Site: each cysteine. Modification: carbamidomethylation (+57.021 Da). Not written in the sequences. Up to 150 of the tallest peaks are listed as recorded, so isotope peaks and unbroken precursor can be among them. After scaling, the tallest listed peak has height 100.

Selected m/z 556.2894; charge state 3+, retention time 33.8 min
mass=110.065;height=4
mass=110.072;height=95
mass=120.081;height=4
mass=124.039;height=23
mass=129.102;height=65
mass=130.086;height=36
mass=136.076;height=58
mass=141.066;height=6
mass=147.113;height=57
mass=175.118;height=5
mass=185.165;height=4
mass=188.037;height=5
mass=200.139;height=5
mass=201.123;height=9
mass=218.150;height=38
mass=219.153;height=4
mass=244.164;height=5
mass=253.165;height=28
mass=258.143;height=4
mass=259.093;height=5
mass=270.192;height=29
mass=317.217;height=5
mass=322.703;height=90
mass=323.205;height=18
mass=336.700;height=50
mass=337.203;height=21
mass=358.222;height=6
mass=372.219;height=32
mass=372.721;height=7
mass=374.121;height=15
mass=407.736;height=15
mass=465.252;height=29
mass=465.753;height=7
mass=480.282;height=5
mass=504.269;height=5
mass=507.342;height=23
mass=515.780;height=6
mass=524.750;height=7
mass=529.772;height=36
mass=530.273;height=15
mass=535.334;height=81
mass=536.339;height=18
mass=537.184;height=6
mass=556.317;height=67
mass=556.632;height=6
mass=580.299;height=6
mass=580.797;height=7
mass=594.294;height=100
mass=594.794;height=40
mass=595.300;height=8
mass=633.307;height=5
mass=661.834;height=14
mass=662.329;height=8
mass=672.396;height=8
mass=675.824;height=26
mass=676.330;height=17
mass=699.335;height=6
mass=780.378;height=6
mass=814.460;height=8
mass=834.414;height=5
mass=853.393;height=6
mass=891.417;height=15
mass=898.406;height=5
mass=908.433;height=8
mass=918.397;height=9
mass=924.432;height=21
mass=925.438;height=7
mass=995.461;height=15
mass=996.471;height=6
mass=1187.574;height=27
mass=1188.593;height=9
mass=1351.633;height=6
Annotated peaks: 147.113 y1 +K, 218.150 y2 +A, 317.217 y3 +V, 480.282 y4 +Y, 853.393 y7 +DEE, 924.432 y8 +A, 995.461 y9 +A, 699.335 y13²⁺, 270.192 b2 +IR, 535.334 b5 +PPA, 672.396 b6 +H, 336.700 b6²⁺, 372.219 b7²⁺ +A, 814.460 b8 +A, 407.736 b8²⁺, 465.252 b9²⁺ +D, 529.772 b10²⁺ +E, 1187.574 b11 +E, 594.294 b11²⁺, 675.824 b12²⁺ +Y, 129.102 y1-H2O, 130.086 y1-NH3, 200.139 y2-H2O, 201.123 y2-NH3, 253.165 b2-NH3, 175.118 b3-H2O²⁺, 507.342 a5, 259.093 int. EE, 374.121 int. DEE, 537.184 int. DEEY, 110.072 immonium H, 136.076 immonium Y, 219.153 y2 13C, 337.203 b6²⁺ 13C, 372.721 b7²⁺ 13C, 465.753 b9²⁺ 13C, 530.273 b10²⁺ 13C, 536.339 b5 13C, 594.794 b11²⁺ 13C, 595.300 b11²⁺ 13C2, 676.330 b12²⁺ 13C, 925.438 y8 13C, 996.471 y9 13C
Proposed sequence: IRPPAHAADEEYVAK 99%
Modified residues: none
Mass error: -0.7 ppm
Matched intensity: 75%
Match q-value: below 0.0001
Residues whose order the peaks leave open: I1-R2, P3-A5

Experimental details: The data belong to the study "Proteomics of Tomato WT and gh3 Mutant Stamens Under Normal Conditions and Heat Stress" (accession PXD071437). Taxonomy: Solanum lycopersicum. Stamens ground, lysed in SDT buffer, FASP tryptic digestion, nano-UPLC coupled to Q Exactive Plus orbitrap mass spectrometer. Sample details: strain: Micro-Tom; material: stamens from 10 mm floral buds. Proteins were subjected to digestion with trypsin.